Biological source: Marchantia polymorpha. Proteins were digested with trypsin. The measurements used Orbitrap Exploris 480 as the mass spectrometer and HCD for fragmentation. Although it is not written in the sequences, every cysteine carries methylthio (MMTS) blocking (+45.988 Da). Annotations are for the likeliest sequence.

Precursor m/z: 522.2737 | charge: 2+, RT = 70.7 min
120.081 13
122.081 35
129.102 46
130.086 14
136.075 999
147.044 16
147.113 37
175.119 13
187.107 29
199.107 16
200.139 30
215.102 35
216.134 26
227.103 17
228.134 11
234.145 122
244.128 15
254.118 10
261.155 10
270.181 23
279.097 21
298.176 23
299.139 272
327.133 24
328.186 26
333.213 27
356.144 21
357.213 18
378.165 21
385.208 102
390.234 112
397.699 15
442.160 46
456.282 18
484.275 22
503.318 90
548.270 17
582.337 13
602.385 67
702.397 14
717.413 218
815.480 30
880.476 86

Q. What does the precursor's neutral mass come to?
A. 1042.533 Da, obtained as 2 × (m/z − 1.00728).

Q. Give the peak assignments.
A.
147.11  y1
234.15  y2
333.21  y3
390.23  y4
503.32  y5
602.39  y6
717.41  y7
880.48  y8
327.13  b2
442.16  b3
129.10  y1-18
130.09  y1-17
216.13  y2-18
187.11  y4-17^2+
299.14  a2
215.10  internal DV
244.13  internal GVS
270.18  internal VLG
279.10  internal YD
328.19  internal DVL
357.21  internal LGVS
378.17  internal YDV
385.21  internal DVLG
136.08  immonium Y

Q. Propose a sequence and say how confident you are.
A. YYDVLGVSK [0.99]